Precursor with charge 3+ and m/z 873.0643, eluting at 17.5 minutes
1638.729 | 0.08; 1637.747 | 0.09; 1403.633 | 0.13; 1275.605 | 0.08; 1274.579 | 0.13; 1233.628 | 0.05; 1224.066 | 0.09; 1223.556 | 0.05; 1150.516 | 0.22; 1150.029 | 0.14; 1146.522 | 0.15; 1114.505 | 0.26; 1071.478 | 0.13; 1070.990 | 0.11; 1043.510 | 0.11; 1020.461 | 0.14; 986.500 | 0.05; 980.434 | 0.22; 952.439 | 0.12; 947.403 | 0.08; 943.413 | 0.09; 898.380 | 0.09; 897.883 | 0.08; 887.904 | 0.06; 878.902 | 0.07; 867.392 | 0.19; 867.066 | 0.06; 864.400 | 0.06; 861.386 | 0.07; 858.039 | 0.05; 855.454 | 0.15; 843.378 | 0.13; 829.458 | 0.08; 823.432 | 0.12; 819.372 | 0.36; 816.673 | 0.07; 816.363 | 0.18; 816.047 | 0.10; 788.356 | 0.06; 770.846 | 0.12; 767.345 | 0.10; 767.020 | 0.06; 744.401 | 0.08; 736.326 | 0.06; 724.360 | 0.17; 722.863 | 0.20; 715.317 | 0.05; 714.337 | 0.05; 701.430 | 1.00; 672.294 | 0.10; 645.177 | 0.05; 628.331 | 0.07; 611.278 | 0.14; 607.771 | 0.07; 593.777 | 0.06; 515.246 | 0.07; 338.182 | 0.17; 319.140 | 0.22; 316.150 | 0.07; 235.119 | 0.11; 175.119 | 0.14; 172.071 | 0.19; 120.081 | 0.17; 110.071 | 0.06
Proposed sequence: GNFASTHQHPHEQCGYVISGEYR
Confidence: near certain, 99%
Mods: none | Monoisotopic mass: 2616.1564 Da | Share of listed intensity explained: 61% | Bond coverage: 19 of 22 | From protein: Cupin 2 conserved barrel domain protein (Amuc_0833, B2UQD1) | Protein positions: 45-67 | Neutral mass: 2616.171 Da
Peak assignments: 819.37 y14^2+; 1114.51 y19^2+; 319.14 b3; 980.43 b9; 867.39 precursor-NH3^3+; 172.07 b2; 724.36 y6; 120.08 Imm-F; 338.18 y2; 1146.52 y10; 611.28 y5; 175.12 y1; 1150.03 y20^2+; 1020.46 y17^2+; 1274.58 y11; 843.38 b8; 1403.63 y12; 770.85 y13^2+; 952.44 a9; 823.43 y7; 235.12 HP internal; 1043.51 y9; 1070.99 y18^2+; 672.29 b12^2+; 1637.75 y14; 898.38 b16^2+ isotope; 943.41 y16-NH3^2+; 1224.07 y21^2+ isotope; 947.40 b17^2+; 897.88 b16^2+; 878.90 y15-H2O^2+; 607.77 b11^2+; 867.07 precursor-H2O^3+; 736.33 b13^2+; 887.90 y15^2+; 767.02 y20^3+; 110.07 Imm-H; 986.50 y8; 1223.56 y21^2+; 715.32 b7

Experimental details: The sample was prepared from Akkermansia muciniphila ATCC BAA-835. The sample: strain: MucT (ATCC BAA-835); material: cells; medium: basal medium; treatment: vehicle control; time: 21 h. Digestion was done with trypsin. Data were collected with HCD fragmentation on Orbitrap Exploris 480.